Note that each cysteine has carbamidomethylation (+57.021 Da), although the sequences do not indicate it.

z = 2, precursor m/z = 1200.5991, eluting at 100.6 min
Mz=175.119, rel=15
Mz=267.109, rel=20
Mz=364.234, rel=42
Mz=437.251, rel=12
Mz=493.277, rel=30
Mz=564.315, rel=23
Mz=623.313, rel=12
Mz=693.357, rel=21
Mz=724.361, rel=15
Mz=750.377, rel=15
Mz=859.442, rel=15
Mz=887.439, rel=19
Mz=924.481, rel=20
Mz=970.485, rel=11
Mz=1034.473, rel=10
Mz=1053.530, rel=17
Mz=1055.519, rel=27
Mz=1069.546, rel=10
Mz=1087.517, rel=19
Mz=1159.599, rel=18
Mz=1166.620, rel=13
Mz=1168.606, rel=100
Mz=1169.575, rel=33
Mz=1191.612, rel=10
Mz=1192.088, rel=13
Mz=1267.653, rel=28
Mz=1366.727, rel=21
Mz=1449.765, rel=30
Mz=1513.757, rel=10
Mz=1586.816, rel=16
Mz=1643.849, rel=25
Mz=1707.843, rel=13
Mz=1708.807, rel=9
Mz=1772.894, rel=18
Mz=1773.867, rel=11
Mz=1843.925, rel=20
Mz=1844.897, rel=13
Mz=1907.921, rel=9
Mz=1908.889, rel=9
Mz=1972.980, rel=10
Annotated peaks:
175.119 y1
437.251 y3
623.313 y5
724.361 y6
924.481 y8
1053.530 y9
1267.653 y11
1366.727 y12
1513.757 y13
1707.843 y15
1907.921 y17
1087.517 y19^2
364.234 b3
493.277 b4
564.315 b5
693.357 b6
750.377 b7
887.439 b8
1034.473 b9
1449.765 y13-CH4SO
1586.816 y14-CH4SO
1643.849 y15-CH4SO
1772.894 y16-CH4SO
1843.925 y17-CH4SO
1055.519 y19-CH4SO^2
1069.546 b10-CH4SO
859.442 a8
1168.606 precursor-CH4SO^2
1192.088 precursor-NH3^2
267.109 HE internal
Best match: ILHEAEGHM[+15.9949]VTLETVTGEVYR
Estimated confidence: 0.99
PTMs: oxidation on M9
Theoretical neutral mass: 2399.1791 Da
Share of listed intensity explained: 83%
Cleavages seen: 15 of 20
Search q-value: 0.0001
Source protein: Small nuclear ribonucleoprotein Sm D3 (snr-1, Q17348)
Species: Caenorhabditis elegans
Precursor neutral mass: 2399.184 Da

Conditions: The study covers Caenorhabditis elegans and Homo sapiens. Worm lysates were used for GFP-Trap or UV-crosslinked biotinylated-probe mRNA pull-down. Bound proteins were digested on-bead with the iST kit (trypsin) and measured label-free on a Q Exactive HF. Digestion: trypsin. Fragment spectra were generated by HCD and measured on Q Exactive HF.